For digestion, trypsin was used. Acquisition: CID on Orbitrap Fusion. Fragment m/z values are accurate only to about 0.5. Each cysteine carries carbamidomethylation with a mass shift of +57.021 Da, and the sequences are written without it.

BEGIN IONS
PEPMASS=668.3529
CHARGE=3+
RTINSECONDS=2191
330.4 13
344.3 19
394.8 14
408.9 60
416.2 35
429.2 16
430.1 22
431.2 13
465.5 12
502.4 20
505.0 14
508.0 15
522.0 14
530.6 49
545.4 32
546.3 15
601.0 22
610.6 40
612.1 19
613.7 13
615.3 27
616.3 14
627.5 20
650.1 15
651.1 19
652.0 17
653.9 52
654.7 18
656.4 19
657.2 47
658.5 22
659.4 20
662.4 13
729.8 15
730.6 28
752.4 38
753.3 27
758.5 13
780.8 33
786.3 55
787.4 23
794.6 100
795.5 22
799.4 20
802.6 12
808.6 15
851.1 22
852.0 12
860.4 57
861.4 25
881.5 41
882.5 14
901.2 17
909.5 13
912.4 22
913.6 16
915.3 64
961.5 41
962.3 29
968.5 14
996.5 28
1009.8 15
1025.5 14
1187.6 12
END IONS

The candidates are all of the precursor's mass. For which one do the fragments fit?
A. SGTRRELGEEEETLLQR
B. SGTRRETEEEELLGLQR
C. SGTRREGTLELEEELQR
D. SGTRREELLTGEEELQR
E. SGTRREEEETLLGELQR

D, sequence SGTRREELLTGEEELQR.

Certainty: 99%
Labelled peaks: {"b(6)++": 344.3, "b(7)++": 408.9, "y(3)": 416.2, "b(8)++": 465.5, "b(9)++": 522.0, "y(4)": 545.4, "y(4) M+1": 546.3, "b(11)++": 601.0, "b(16)+++": 610.6, "y(5)-H2O or b(12)-H2O++": 656.4, "prec-H2O+++": 662.4, "b(13)++": 729.8, "b(14)++": 794.6, "b(7)-NH3": 799.4, "b(15)++": 851.1, "y(7)": 860.4, "y(7) M+1": 861.4, "b(16)++": 915.3, "y(8)": 961.5, "y(8) M+1": 962.3, "y(10)": 1187.6}